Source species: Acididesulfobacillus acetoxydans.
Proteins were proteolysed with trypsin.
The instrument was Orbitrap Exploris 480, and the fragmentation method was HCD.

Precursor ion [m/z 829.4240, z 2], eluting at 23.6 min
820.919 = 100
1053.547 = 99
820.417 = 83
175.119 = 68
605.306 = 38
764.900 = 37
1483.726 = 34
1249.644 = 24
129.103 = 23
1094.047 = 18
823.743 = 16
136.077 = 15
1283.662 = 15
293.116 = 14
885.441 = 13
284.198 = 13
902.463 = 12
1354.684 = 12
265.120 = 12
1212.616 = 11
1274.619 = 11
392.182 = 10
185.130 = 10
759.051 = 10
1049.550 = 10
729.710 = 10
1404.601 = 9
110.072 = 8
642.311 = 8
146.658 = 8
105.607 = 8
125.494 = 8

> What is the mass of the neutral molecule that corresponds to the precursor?
Using (m/z − 1.00728) × 2, the mass is 1656.833 Da.

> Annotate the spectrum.
| m/z | ion |
|---|---|
| 175.12 | y1 |
| 1053.55 | y9 |
| 764.90 | y13++ |
| 293.12 | b2 |
| 392.18 | b3 |
| 605.31 | b5 |
| 902.46 | b8 |
| 1049.55 | b9 |
| 1212.62 | b10 |
| 1283.66 | b11 |
| 1354.68 | b12 |
| 1483.73 | b13 |
| 1249.64 | y11-NH3 |
| 885.44 | b8-NH3 |
| 265.12 | a2 |
| 820.42 | parent-H2O++ |
| 820.92 | parent-NH3++ |
| 136.08 | imm(Y) |

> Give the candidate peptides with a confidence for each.
EYVGRPSLFYAAER
How sure: 99%

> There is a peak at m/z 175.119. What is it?
The ion y1 accounts for m/z 175.119: the last residue (R), charge 1+.